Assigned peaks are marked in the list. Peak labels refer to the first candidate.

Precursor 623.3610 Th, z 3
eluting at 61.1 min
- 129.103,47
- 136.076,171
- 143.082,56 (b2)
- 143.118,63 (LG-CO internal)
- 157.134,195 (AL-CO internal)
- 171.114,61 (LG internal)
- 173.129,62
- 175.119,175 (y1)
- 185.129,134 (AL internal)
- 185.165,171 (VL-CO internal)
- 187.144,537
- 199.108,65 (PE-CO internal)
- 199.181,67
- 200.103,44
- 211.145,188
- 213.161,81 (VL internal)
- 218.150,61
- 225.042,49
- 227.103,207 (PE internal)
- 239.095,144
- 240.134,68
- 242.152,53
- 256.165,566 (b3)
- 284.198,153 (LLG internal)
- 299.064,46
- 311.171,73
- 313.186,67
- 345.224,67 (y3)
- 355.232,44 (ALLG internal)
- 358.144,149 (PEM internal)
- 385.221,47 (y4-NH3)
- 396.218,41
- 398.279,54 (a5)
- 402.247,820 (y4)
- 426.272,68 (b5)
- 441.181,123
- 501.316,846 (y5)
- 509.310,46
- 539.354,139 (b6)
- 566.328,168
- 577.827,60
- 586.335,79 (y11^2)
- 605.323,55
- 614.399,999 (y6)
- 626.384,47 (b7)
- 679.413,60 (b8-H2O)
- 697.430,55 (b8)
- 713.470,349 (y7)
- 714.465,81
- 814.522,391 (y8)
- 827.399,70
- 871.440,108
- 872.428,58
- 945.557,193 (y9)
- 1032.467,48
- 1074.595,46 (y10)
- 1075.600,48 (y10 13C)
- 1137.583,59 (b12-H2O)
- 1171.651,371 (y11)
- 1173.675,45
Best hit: AALLGLSAPEMTVLVGGLR
Certainty: very high, 99%
Modifications: none | Formula: C83H146N22O24S | Precursor error: +0.6 ppm | Explained intensity: 73% | Backbone bonds with an ion: 15 of 18 | Residues whose order the peaks leave open: L4-G5, G17-L18

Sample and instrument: Experimental condition: organism: biofilm bacterial community (Sphingomonas, Caulobacter, Acidovorax); material: biofilm scraped from pool wall; setting: storage pool for radioactive materials in a nuclear facility. The digestion used trypsin. Instrument: Q Exactive HF.